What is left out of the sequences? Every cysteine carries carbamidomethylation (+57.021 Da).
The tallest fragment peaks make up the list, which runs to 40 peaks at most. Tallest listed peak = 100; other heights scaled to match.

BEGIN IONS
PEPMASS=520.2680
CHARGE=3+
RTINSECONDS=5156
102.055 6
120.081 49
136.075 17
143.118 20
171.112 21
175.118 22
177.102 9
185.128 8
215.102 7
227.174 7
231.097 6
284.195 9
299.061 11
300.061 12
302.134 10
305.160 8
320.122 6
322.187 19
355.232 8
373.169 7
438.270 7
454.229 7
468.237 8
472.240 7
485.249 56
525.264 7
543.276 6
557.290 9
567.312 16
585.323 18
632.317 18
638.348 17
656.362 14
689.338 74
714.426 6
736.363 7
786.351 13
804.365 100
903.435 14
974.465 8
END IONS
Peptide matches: {"VALATEAVDGFYFR": "near certain, 99%"}
Chemical formula: C73H107N17O21; Precursor error: -0.4 ppm; Explained intensity: 86%; Backbone bonds with an ion: 11 of 13; Protein match: Metallo-beta-lactamase domain-containing protein (AXG93_3960s1260, A0A176VJW4); Protein's organism: Marchantia polymorpha; Order not fixed by the main ion series: V1-A2, T5-E6
Ions assigned:
102.06: imm(E)
120.08: imm(F)
136.08: imm(Y)
143.12: a2
171.11: b2
175.12: y1
185.13: int(AL)
215.10: int(VD)
231.10: int(TE)
284.20: b3
302.13: int(ATE)
305.16: y2-NH3
320.12: int(DGF)
322.19: y2
355.23: b4
373.17: int(ATEA)
438.27: b5-H2O
485.25: y3
567.31: b6-H2O
585.32: b6
632.32: y4
638.35: b7-H2O
656.36: b7
689.34: y5
786.35: y6-H2O
804.37: y6
903.44: y7
974.47: y8

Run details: Biological source: Marchantia polymorpha. Sample conditions: run type: fraction series; material: thallus with rhizoids; pooled conditions: Tak-1, Tak-2, Mpfer-1, Mpmri-1; extract: strong cation exchange fractionation; fraction: SCX fraction 8. Proteins were digested with trypsin. Peptides were fragmented with HCD and the spectra were recorded on Q Exactive Plus.